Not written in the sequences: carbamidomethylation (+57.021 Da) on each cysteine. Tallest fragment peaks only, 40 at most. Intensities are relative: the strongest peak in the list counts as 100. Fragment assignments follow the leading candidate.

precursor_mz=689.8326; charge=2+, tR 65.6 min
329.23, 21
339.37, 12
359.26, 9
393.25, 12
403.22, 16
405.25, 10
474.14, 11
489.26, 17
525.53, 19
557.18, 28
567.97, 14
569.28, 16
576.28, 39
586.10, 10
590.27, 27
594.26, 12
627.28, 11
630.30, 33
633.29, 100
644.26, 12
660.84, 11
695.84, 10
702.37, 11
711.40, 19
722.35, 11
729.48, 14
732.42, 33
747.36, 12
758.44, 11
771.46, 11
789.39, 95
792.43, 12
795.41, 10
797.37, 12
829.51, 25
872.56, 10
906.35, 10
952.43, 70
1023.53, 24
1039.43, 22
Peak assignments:
y3: 329.23
y4: 489.26
y5: 576.28
y6: 633.29
y7: 732.42
y8: 789.39
y9: 952.43
y10: 1023.53
y11^2: 569.28
b6: 590.27
b7-NH3: 630.30
Proposed peptide: AAVNAYGVGSCGPR - firm, 99%
Mods: only the fixed ones
Theoretical neutral mass: 1377.6459 Da
Precursor error: +3.4 ppm
Bond coverage: 9 of 13

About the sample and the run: The sample material stems from Leishmania donovani. The peptides result from digestion with trypsin. Instrument = LTQ Orbitrap Velos. MS2 resolution: low (0.5 m/z tolerance).